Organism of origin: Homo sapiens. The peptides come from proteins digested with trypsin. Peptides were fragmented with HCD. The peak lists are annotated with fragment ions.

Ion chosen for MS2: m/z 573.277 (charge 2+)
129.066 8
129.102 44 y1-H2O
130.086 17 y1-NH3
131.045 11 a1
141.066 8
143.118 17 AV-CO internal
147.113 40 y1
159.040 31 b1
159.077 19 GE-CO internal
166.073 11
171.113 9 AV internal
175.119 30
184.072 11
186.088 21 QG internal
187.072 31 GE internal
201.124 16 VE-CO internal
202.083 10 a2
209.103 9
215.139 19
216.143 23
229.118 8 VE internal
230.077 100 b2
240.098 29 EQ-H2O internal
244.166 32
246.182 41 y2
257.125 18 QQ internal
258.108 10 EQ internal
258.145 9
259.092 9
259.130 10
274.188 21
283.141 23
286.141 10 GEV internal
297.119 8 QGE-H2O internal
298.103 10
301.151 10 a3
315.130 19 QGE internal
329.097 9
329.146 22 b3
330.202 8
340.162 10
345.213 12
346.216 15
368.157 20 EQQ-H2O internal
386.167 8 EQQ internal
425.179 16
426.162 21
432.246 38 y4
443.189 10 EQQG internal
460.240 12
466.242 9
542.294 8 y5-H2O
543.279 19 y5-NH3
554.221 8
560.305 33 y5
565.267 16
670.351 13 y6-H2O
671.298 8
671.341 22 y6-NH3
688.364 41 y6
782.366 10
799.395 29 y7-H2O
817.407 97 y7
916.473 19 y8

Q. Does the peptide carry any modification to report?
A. Yes, it has carbamylation on the N-terminus.

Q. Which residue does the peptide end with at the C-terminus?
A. That is lysine (K).

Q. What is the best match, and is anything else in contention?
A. (carb)-DAVEQQGEVK
Confidence: 99%

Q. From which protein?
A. Cell growth-regulating nucleolar protein (LYAR, Q9NX58), residues 176 to 185.

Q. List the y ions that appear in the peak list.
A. y1, y2, y4, y5, y6, y7 and y8.

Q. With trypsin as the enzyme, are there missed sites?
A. Missed sites: 0.

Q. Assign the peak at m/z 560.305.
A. The peak at m/z 560.305 belongs to y5, i.e. the last 5 residues (QGEVK), charge 1+.